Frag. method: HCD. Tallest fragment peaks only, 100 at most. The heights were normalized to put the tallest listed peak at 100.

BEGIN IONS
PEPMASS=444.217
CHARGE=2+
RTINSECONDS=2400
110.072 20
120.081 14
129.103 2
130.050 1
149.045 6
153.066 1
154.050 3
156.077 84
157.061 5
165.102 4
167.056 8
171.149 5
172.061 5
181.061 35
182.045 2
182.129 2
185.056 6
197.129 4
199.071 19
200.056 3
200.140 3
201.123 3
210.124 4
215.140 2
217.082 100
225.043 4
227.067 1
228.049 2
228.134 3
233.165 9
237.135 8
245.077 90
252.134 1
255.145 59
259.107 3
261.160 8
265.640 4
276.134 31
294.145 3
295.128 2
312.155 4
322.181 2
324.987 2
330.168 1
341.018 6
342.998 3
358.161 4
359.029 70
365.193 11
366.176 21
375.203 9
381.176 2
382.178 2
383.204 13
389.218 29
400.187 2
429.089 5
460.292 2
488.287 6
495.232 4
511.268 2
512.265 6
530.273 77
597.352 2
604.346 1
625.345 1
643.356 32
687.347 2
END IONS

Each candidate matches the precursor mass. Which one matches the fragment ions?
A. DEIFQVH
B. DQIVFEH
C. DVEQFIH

DEIFQVH, option A. Count the b and y ions that match: 9 for A, 1 for B and 1 for C.

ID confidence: very high, 98%
Marked peaks: 110.072 -> Imm-H, 120.081 -> Imm-F, 156.077 -> y(1), 200.140 -> internal-QV-CO, 217.082 -> a(2), 227.067 -> b(2)-H2O, 228.134 -> internal-QV, 233.165 -> internal-IF-CO, 237.135 -> y(2)-H2O, 245.077 -> b(2), 255.145 -> y(2), 261.160 -> internal-IF, 265.640 -> y(4)++, 276.134 -> internal-FQ, 322.181 -> y(5)++, 330.168 -> a(3), 358.161 -> b(3), 365.193 -> y(3)-H2O, 366.176 -> y(3)-NH3, 375.203 -> internal-FQV, 383.204 -> y(3), 389.218 -> internal-IFQ, 488.287 -> internal-IFQV, 512.265 -> y(4)-H2O, 530.273 -> y(4), 643.356 -> y(5)